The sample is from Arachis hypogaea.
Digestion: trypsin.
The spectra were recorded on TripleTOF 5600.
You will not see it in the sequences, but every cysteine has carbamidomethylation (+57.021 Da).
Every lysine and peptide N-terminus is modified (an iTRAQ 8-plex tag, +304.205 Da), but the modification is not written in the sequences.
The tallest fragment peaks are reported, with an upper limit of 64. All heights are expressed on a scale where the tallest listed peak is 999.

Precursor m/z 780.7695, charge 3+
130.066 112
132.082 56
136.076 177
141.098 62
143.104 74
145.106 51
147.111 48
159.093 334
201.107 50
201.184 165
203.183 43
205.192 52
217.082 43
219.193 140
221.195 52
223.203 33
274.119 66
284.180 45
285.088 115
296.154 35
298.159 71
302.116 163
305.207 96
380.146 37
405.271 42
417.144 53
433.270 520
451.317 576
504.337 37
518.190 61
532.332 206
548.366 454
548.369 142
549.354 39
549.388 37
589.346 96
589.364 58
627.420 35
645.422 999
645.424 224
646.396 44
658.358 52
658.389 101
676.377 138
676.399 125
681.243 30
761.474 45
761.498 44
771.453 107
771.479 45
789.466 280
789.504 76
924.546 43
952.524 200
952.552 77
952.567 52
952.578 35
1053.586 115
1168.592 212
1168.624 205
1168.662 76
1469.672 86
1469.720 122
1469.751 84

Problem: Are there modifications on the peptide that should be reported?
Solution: The answer is no.

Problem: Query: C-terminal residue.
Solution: It is lysine (K).

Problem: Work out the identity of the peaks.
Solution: y1 +K at 451.317; y2 +P at 548.369; y3 +P at 645.424; b1 +Q at 433.270; b2 +V at 532.332; b3 +G at 589.364; b4 +S at 676.399; b5 +L at 789.466; b6 +Y at 952.552; b7 +T at 1053.586; b8 +D at 1168.624; b10 +WD at 1469.720; b4-H2O at 658.389; b5-H2O at 771.479; a1 at 405.271; a2 at 504.337; a6 at 924.546; internal-TD at 217.082; internal-YTD at 380.146; internal-TDWD at 518.190; imm Y at 136.076; imm W at 159.093

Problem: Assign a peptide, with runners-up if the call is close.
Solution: QVGSLYTDWDLLPPK (99%)

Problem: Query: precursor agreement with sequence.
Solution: The calculated m/z is 780.7735, so the error is -5.1 ppm.